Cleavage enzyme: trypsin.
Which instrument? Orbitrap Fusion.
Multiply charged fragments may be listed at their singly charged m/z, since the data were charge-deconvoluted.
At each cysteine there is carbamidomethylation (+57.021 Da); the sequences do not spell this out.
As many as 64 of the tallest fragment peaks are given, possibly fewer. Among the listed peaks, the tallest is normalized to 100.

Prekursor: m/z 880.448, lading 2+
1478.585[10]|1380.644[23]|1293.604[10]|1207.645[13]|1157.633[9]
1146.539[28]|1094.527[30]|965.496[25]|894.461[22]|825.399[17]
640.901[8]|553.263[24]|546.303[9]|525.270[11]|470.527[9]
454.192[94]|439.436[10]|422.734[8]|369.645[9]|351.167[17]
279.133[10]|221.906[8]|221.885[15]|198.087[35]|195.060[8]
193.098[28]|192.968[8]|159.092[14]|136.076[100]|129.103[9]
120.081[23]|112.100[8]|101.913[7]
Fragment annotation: y7 (894.461) | y8 (965.496) | y9 (1094.527) | y10 (1207.645) | b5 (454.192) | b6 (553.263) | immonium Y (136.076)
Ranked matches:
  (pyro)-QGLGDVIEAYEEVAKR	90%
Calculated monoisotopic mass: 1758.8788 Da
Share of listed intensity explained: 47%
Backbone bonds with an ion: 5 of 15
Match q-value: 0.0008